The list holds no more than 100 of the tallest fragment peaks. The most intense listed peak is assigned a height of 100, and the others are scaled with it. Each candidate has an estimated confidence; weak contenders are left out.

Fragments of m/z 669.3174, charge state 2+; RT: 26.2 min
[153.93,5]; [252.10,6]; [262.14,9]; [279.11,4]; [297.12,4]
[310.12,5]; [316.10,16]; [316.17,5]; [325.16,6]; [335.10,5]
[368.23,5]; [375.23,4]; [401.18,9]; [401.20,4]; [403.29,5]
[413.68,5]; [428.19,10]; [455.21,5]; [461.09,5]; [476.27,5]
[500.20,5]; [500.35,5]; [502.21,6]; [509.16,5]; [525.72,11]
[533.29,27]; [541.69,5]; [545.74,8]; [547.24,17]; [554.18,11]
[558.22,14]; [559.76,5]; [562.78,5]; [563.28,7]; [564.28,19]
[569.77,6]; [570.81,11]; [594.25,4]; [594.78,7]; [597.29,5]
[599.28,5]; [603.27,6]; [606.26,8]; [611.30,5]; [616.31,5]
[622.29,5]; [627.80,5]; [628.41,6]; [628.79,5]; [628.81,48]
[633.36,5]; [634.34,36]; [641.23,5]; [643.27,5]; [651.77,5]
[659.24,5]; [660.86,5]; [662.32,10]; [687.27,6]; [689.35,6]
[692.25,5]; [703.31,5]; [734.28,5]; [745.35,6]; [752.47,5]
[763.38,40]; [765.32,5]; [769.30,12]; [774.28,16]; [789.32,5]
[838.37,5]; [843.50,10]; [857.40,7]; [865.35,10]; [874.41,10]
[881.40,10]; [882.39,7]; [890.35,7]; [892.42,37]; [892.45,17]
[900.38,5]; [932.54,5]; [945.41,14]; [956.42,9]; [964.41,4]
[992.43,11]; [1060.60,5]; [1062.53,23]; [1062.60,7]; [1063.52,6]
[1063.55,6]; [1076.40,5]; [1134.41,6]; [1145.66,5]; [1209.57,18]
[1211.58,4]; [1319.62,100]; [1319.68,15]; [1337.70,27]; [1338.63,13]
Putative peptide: QM[Oxidation]GLEETGTLDK
Conf.: firm
Elemental formula: C54H92N14O23S; Calculated monoisotopic mass: 1336.6180 Da; Share of listed intensity explained: 27%; Residues whose order the peaks leave open: G3-L4, D11-K12
Marked peaks:
763.38: y7
892.42: y8
634.34: y6
533.29: y5
1062.53: y10
1209.57: y11
316.10: b3-NH3
558.22: b5-NH3
945.41: b9-H2O
874.41: y8-H2O
428.19: b4-H2O
262.14: y2
687.27: b6-NH3
476.27: y4
375.23: y3

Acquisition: Digest: trypsin. Spectrometer: timsTOF Pro.